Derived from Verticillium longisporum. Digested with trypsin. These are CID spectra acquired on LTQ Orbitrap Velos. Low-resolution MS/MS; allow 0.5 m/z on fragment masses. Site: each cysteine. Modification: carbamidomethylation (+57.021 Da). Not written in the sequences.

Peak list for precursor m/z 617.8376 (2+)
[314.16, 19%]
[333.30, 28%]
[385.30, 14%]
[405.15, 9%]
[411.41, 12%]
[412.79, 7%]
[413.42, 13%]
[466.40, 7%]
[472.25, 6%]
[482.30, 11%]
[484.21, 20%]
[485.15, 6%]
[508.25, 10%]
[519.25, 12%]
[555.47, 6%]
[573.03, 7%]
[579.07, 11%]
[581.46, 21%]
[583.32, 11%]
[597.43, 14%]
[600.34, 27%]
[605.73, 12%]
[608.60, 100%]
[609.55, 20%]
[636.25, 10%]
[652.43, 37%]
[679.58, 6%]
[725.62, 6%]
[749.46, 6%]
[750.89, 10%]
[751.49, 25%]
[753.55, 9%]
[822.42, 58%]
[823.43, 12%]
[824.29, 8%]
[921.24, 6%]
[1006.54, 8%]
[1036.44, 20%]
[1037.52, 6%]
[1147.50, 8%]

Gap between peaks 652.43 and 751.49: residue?
The gap amounts to 99.06; the matching residue is valine (V) at residue mass 99.07.

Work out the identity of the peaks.
411.41 y3, 482.30 y4, 581.46 y5, 652.43 y6, 751.49 y7, 822.42 y8, 1036.44 y10, 314.16 b3, 413.42 b4, 484.21 b5, 583.32 b6, 753.55 b8, 466.40 b5-H2O, 636.25 b7-H2O, 385.30 a4, 555.47 a6, 608.60 precursor-H2O++, 485.15 b5 M+1, 823.43 y8 M+1, 1037.52 y10 M+1

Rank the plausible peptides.
PTDVAVAVATYK - 99%

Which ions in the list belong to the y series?
y3, y4, y5, y6, y7, y8 and y10.

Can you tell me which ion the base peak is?
The signal at m/z 608.60 corresponds to precursor-H2O++, namely the whole peptide after loss of water.

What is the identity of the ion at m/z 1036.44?
m/z 1036.44 corresponds to y10, i.e. the last 10 residues (DVAVAVATYK), charge 1+.